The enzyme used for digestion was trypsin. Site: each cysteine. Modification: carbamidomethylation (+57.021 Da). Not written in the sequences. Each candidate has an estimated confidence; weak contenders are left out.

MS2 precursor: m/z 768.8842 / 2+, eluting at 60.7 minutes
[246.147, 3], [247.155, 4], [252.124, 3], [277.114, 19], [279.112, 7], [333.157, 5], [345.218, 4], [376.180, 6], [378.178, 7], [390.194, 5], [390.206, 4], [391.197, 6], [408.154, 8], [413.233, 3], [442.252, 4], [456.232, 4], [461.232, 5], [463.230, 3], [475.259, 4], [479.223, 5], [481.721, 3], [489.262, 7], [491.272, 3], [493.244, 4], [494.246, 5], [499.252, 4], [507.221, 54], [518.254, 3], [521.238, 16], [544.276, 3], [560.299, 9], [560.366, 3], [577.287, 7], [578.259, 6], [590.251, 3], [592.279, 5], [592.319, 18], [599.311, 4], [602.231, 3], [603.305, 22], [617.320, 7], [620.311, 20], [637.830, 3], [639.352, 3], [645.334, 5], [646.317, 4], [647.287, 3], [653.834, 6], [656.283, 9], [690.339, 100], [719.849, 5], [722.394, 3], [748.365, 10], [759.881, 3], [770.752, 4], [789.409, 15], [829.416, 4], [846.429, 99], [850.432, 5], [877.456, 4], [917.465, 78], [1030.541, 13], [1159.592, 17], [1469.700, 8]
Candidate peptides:
1) VMFEIAGVSEEVAR (firm, 99%)
Calculated mass: 1535.7654 Da
Mass error: -7.5 ppm
Backbone bonds with an ion: 9 of 13
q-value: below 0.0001
Measured neutral mass: 1535.754 Da
Order taken from the database: V1-M2, V12-R14
Labelled peaks: 345.218 y3; 378.178 b3; 408.154 internal MFE; 507.221 b4; 521.238 internal MFEI; 603.305 y5; 620.311 b5; 653.834 y12++; 690.339 y6; 748.365 b7; 759.881 precursor-H2O++; 789.409 y7; 829.416 b8-H2O; 846.429 y8; 917.465 y9; 1030.541 y10; 1159.592 y11